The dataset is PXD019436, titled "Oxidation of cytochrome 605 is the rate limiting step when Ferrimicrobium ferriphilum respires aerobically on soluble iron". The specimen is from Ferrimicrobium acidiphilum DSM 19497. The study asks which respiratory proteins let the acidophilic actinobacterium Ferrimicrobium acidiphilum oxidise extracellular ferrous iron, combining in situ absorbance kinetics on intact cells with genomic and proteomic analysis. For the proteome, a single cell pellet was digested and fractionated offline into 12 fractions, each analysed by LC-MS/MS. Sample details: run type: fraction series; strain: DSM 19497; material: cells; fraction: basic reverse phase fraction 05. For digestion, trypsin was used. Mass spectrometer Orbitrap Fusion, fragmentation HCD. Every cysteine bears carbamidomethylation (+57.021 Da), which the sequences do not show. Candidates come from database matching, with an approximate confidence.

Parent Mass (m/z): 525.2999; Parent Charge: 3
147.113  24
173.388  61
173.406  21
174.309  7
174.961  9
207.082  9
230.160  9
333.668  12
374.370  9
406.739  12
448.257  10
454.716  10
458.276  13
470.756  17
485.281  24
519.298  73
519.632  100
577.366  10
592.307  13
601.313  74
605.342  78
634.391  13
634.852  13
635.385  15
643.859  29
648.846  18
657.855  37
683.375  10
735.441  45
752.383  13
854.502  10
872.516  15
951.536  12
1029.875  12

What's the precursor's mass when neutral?
A neutral mass of 1572.878 Da follows from (m/z − 1.00728) × 3.

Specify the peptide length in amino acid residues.
Peptide length = 14 residues.

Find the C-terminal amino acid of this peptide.
Lysine, written K.

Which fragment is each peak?
y1	147.113
y6	634.391
y7	735.441
y8	872.516
y9(2+)	485.281
b4	458.276
b5	605.342
b8(2+)	470.756
b11(2+)	601.313
b12(2+)	657.855
y8-H2O	854.502
y9-H2O	951.536
b11-H2O(2+)	592.307
b12-H2O(2+)	648.846
a2	230.160
parent-H2O(3+)	519.298
parent-NH3(3+)	519.632

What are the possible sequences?
RTSLFPHTFGGIIK
How sure: almost certain
Other possibilities: -

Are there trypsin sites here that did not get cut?
1 in total, after R1.

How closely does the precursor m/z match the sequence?
With a calculated m/z of 525.2998, the error comes to +0.1 ppm.

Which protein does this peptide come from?
DUF1634 domain-containing protein (FEAC_19260, A0A0D8FT74), residues 69 to 82.

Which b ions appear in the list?
b4, b5, b8, b11 and b12.